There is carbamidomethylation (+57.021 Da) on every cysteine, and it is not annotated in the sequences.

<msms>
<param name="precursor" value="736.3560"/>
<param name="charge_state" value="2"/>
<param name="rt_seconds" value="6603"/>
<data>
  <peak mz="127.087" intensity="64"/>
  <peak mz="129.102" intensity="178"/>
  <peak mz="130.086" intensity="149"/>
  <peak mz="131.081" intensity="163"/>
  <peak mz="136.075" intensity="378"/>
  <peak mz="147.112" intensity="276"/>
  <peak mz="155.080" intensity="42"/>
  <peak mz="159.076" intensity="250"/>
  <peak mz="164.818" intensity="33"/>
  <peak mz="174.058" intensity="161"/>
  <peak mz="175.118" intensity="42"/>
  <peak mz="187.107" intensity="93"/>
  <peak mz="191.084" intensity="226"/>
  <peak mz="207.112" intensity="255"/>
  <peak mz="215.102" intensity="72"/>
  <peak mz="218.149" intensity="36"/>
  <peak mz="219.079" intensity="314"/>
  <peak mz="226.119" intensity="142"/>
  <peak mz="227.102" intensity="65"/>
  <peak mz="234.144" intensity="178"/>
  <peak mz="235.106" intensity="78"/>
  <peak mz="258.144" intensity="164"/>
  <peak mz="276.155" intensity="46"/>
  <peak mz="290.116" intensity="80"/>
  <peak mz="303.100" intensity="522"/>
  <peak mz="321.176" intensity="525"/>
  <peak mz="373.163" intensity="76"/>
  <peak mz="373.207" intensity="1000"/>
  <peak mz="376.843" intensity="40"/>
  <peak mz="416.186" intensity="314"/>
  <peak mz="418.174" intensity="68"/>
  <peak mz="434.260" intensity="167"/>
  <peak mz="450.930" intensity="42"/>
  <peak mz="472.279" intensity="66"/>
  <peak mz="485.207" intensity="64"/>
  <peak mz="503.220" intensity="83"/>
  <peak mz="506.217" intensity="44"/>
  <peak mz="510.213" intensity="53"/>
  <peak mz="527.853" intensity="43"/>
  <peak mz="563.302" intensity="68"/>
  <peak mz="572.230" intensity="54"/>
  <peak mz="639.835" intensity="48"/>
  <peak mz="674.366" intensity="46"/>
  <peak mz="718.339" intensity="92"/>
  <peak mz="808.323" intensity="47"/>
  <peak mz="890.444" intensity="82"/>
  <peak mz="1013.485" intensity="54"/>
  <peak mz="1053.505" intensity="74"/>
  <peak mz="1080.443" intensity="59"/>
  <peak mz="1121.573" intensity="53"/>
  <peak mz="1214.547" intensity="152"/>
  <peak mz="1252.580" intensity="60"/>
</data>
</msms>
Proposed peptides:
  SAVSNSYQYVPEK: very high
PTMs: none
Chemical formula: C65H98N16O23
Matched intensity: 36%
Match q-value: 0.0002
From protein: Src substrate cortactin (TRIADDRAFT_21918, B3RT04)
Position in protein: 98-110
Precursor neutral mass: 1470.697 Da
Fragment assignments: y1 (147.112), y2 (276.155), y3 (373.207), y4 (472.279), y8 (1013.485), b2 (159.076), b3 (258.144), y1-H2O (129.102), y1-NH3 (130.086), a2 (131.081), imm(Y) (136.075)

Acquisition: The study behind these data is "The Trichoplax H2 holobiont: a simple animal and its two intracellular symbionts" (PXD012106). The material is from Trichoplax sp. H2. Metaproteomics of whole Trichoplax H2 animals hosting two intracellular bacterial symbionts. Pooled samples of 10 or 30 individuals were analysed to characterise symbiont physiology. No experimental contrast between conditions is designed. Sample conditions: material: whole animals. Cleavage enzyme: trypsin. Instrument: Q Exactive, HCD.